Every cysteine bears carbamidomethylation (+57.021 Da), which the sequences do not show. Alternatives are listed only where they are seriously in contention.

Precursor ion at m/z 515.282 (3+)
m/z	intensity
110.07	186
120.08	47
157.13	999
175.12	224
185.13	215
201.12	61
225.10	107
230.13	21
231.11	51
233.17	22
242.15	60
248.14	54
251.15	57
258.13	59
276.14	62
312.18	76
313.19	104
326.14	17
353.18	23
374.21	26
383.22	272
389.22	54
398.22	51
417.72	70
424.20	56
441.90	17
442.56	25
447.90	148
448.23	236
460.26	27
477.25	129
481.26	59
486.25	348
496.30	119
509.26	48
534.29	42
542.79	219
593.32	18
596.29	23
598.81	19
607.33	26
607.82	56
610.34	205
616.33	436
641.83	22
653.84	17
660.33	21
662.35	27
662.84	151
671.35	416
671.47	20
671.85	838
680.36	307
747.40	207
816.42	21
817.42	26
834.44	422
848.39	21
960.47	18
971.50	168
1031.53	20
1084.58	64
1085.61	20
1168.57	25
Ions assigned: y1 +R 175.12 | y2 +H 312.18 | y3 +A 383.22 | y4 +I 496.30 | y5 +N 610.34 | y6 +H 747.40 | y6^2 374.21 | y7 +S 834.44 | y7^2 417.72 | y8 +H 971.50 | y8^2 486.25 | y9 +L 1084.58 | y9^2 542.79 | y10^2 +F 616.33 | y11^2 +Q 680.36 | b2 +AI 185.13 | b3 +Q 313.19 | b4 +F 460.26 | y5-NH3 593.32 | y7-H2O 816.42 | y8-H2O^2 477.25 | y10-H2O^2 607.33 | y11-H2O^2 671.35 | y11-NH3^2 671.85 | b11-H2O^2 607.82 | a2 157.13 | internal HS 225.10 | internal IQ 242.15 | internal QF-CO 248.14 | internal LH 251.15 | internal QF 276.14 | internal IQF 389.22 | internal FLH 398.22 | imm. H 110.07 | imm. F 120.08
Ranking: {"AIQFLHSHNIAHR": "secure"}
PTMs: none
Monoisotopic mass: 1542.8168 Da
Bonds covered: 11 of 12
Species: Homo sapiens
Precursor neutral mass: 1542.824 Da
Residues whose order the peaks leave open: A1-I2

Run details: The sample was prepared from Homo sapiens. Ions fragmented via HCD.